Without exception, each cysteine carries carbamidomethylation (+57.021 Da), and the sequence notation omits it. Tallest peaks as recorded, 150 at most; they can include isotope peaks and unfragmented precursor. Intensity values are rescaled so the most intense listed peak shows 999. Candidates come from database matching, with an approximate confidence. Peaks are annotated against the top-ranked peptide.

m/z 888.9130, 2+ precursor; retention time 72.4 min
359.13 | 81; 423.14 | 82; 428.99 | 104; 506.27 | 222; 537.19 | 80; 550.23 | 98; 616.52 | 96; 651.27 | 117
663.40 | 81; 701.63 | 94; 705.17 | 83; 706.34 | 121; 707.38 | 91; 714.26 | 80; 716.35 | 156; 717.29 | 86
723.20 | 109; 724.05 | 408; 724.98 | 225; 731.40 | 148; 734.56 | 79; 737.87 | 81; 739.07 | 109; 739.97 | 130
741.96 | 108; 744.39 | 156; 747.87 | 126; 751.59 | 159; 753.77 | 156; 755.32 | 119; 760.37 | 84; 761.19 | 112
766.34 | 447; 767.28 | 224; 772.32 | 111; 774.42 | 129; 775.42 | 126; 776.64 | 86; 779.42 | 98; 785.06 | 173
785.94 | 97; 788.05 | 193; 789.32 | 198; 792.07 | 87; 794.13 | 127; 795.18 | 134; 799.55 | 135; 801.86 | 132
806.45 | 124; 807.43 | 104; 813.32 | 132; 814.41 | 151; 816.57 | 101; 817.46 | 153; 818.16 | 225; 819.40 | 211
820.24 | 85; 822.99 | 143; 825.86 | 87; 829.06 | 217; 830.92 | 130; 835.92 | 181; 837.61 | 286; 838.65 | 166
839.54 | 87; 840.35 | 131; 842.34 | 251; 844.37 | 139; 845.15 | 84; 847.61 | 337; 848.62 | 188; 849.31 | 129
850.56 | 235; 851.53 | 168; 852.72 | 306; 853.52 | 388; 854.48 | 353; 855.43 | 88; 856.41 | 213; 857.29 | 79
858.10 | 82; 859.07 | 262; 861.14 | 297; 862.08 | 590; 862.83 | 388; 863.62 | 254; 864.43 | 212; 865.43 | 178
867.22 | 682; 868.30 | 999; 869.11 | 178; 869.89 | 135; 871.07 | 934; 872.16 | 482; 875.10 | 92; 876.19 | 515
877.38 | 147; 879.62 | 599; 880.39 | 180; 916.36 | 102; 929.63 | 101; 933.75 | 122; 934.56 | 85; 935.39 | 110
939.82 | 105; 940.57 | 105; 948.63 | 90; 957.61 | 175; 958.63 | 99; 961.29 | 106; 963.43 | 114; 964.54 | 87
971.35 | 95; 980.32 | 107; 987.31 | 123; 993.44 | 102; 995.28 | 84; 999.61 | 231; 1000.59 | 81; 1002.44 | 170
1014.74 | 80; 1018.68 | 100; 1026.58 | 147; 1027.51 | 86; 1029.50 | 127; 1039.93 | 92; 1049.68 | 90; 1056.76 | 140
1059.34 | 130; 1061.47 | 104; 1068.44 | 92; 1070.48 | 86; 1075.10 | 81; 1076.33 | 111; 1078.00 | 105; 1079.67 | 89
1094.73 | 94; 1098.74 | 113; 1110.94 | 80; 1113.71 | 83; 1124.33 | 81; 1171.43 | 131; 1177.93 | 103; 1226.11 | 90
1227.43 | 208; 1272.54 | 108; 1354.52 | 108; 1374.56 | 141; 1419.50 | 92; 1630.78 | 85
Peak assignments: 423.14 [y(3) +FEK] | 651.27 [y(5) +DI] | 766.34 [y(6) +N[Deamidated]] | 1026.58 [y(8) +FI] | 1113.71 [y(9) +S] | 1227.43 [y(10) +N] | 1374.56 [y(11) +M[Oxidation]] | 853.52 [y(14)²⁺ +MSI] | 550.23 [b(5)] | 1354.52 [b(12)] | 1630.78 [b(14) +FE] | 734.56 [b(7)-NH3] | 993.44 [b(9)-H2O] | 767.28 [y(6) isotope] | 1027.51 [y(8) isotope]
Plausible peptides:
1. AMSIM[Oxidation]NSFIN[Deamidated]DIFEK [high]
Modified residues: oxidation on M5 and deamidation on N10
Chemical formula: C78H121N17O26S2
Precursor error: +0.2 ppm
Cleavages seen: 9 of 14
Order not fixed by the main ion series: M2-I4, F8-I9, D11-I12, F13-E14

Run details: The digestion used trypsin. The data were collected using CID fragmentation. The fragment scans are low resolution (about ±0.5 m/z).